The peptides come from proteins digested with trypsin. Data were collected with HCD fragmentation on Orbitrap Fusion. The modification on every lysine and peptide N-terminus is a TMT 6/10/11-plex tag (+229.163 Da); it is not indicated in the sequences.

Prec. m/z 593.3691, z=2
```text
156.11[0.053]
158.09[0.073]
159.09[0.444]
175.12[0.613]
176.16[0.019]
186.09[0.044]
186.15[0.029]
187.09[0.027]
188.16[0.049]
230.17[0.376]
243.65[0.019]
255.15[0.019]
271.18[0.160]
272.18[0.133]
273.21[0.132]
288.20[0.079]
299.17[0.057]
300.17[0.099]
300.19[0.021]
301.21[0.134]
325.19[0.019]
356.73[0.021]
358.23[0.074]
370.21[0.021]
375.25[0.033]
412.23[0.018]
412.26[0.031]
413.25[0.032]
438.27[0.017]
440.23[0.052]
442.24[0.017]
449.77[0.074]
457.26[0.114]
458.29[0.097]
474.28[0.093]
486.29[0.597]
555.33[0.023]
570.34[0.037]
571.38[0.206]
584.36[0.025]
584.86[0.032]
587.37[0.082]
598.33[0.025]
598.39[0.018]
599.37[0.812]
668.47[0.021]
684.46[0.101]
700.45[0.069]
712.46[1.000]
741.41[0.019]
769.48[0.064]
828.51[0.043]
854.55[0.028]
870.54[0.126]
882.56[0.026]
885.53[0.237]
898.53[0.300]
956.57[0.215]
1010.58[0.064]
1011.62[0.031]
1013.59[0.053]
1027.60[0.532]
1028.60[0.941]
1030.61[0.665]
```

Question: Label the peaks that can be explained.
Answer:
mz,ion
175.12,y1 +R
288.20,y2 +I
474.28,y3 +W
587.37,y4 +L
700.45,y5 +I
828.51,y6 +Q
885.53,y7 +G
301.21,b1 +A
358.23,b2 +G
486.29,b3 +Q
599.37,b4 +I
712.46,b5 +L
898.53,b6 +W
1011.62,b7 +I
158.09,y1-NH3
271.18,y2-NH3
457.26,y3-NH3
570.34,y4-NH3
273.21,a1
458.29,a3
571.38,a4
684.46,a5
870.54,a6
584.36,precursor-H2O++
584.86,precursor-NH3++
186.09,internal-GQ
272.18,internal-LW-CO
299.17,internal-GQI
300.17,internal-LW
412.26,internal-GQIL
413.25,internal-ILW
159.09,immonium W
230.17,intact tag

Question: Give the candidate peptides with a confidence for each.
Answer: AGQILWIR
Est. probability: 0.99

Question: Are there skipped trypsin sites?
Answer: Count: 0.

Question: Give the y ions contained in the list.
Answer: y1, y2, y3, y4, y5, y6 and y7.

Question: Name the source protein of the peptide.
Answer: Calcium-transporting ATPase (PMCA, Q59DP9), residues 1095 to 1102.